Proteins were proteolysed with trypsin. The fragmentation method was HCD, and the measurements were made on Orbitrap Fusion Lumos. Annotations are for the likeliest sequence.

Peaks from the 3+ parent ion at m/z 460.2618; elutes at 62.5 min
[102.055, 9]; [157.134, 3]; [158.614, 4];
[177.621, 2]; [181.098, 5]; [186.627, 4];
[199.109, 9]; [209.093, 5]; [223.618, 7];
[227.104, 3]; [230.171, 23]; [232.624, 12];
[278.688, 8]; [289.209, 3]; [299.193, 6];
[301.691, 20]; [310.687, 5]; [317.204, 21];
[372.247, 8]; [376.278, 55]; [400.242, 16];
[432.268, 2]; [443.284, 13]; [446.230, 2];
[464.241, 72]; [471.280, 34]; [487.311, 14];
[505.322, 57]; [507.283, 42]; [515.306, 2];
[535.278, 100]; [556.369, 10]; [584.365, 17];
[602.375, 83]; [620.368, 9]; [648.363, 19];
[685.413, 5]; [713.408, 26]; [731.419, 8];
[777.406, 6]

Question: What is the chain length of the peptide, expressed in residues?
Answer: Number of residues: 8.

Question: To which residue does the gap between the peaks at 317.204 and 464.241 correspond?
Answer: Between the peaks lies a gap of 147.037, matching methionine (M) with oxidation, for which the residue mass is 147.035.

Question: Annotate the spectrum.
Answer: [(102.055, "immonium E"), (199.109, "int. EP-CO"), (209.093, "int. EP-H2O"), (227.104, "int. EP"), (230.171, "tag ion"), (289.209, "a1"), (301.691, "y3^2"), (317.204, "b1"), (376.278, "y1"), (400.242, "b2-CH4SO"), (446.230, "b2-H2O"), (464.241, "b2"), (471.280, "b3-CH4SO"), (487.311, "y2-H2O"), (505.322, "y2"), (507.283, "a3"), (535.278, "b3"), (584.365, "y3-H2O"), (602.375, "y3"), (620.368, "a4"), (648.363, "b4"), (713.408, "y4-H2O"), (731.419, "y4"), (777.406, "b5")]

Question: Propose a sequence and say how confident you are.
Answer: (+229.16)-SM(+15.99)AIEPEK(+229.16)
Certainty: almost certain, 99%